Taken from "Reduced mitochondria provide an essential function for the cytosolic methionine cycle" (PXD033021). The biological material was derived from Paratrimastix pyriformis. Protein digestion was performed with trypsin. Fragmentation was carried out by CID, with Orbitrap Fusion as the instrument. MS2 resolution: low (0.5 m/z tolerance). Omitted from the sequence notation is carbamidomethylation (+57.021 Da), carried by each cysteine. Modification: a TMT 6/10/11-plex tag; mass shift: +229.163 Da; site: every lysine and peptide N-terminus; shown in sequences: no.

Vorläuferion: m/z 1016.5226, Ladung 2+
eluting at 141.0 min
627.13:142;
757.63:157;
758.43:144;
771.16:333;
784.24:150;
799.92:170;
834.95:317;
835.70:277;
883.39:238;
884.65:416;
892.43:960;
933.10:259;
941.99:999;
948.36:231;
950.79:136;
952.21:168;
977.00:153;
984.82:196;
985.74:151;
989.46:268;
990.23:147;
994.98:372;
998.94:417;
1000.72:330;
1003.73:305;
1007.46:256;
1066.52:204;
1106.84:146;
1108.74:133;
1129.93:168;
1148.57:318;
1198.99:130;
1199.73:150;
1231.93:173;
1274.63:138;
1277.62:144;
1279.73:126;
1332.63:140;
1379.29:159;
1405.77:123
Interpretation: AIASQALSIFGDHQDVM
Certainty: 99%
Elemental formula: C86[13C]4H143N22[15N]O28S
Calculated mass: 2031.0298 Da
Mass error: +0.4 ppm
Bonds covered: 8 of 16
Measured neutral mass: 2031.031 Da
Specificity: one end was not made by the enzyme
Order not shown by the fragments: A1-Q5, A6-L7, S8-I9, G11-H13
Annotated peaks:
948.36  y8+
1148.57  y10+ +SI
1332.63  y12+ +AL
884.65  b7+
1231.93  b10+ +SIF
771.16  b13++ +GDH
834.95  b14++ +Q
892.43  b15++ +D
941.99  b16++ +V
1007.46  parent-H2O++